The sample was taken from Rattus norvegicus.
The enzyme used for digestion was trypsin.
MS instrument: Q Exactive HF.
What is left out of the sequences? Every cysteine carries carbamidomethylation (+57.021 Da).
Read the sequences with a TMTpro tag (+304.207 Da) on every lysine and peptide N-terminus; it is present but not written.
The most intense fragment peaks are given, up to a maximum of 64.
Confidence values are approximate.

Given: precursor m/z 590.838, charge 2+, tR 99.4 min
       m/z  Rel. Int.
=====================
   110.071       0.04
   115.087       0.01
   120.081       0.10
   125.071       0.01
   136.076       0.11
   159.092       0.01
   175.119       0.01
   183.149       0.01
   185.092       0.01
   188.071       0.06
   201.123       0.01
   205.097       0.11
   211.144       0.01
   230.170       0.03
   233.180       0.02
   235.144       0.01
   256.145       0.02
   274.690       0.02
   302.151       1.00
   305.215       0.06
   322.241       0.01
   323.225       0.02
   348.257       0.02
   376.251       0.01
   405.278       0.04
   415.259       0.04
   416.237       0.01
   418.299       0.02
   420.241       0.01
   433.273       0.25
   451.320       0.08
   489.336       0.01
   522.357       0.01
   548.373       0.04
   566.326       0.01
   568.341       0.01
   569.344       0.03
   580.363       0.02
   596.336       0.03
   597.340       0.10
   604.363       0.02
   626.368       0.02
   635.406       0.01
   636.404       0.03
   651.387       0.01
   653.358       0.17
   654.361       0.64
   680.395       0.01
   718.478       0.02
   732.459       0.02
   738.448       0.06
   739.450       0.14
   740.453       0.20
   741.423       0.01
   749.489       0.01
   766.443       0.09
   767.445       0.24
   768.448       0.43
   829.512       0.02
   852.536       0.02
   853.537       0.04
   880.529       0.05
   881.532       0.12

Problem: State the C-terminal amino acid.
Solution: Tryptophan [W].

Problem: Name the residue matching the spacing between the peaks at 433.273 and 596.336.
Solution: Peak-to-peak difference 163.063; matches tyrosine (Y), residue mass 163.063.

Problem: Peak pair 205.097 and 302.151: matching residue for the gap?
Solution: Taking the difference yields 97.054, in agreement with proline (P), residue mass 97.053.

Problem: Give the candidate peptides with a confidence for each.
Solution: QYGIIPW (95%)

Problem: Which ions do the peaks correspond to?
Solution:
m/z 302.151: y2
m/z 433.273: b1
m/z 653.358: b3
m/z 205.097: y1
m/z 136.076: Y immonium
m/z 766.443: b4
m/z 738.448: a4
m/z 305.215: intact tag
m/z 405.278: a1
m/z 596.336: b2
m/z 159.092: W immonium
m/z 568.341: a2

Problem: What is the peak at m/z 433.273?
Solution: Ion: b1. m/z: 433.273. Corresponds to the first residue (Q), charge 1+.

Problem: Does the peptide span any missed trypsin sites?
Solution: Zero.

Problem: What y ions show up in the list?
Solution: y1 and y2.

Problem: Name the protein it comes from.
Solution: Neuronal membrane glycoprotein M6-b (Gpm6b, Q9JJK1), residues 191 to 197.